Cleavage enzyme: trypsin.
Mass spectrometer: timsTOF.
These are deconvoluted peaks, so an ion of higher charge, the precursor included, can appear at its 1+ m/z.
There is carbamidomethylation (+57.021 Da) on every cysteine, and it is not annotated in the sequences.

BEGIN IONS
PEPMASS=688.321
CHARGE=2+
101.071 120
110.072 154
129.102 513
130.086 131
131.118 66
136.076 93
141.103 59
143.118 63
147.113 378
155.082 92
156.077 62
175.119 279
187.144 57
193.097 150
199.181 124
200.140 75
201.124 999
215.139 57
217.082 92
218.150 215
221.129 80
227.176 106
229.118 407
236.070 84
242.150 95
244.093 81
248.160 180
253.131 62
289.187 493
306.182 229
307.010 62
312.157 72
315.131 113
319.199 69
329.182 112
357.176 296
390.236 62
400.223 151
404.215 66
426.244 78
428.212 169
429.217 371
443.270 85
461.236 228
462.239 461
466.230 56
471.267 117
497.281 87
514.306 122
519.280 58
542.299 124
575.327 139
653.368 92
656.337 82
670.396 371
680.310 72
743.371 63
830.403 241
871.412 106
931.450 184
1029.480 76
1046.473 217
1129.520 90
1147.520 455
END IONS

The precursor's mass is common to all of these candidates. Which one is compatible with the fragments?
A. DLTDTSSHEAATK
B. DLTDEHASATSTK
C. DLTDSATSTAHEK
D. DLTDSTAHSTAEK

It's A: DLTDTSSHEAATK. The matched b and y ions number 13 for A, 7 for B, 6 for C and 7 for D.

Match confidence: very strong
Fragment matches:
m/z 201.124: a_2
m/z 129.102: y_1-H2O
m/z 1147.520: y_11
m/z 229.118: b_2
m/z 147.113: y_1
m/z 830.403: y_8
m/z 1046.473: y_10
m/z 931.450: y_9
m/z 248.160: y_2
m/z 110.072: Imm-H
m/z 130.086: y_1-NH3
m/z 1129.520: y_11-H2O
m/z 656.337: y_6
m/z 312.157: b_3-H2O
m/z 319.199: y_3
m/z 743.371: y_7
m/z 390.236: y_4
m/z 519.280: y_5
m/z 466.230: y_9 2+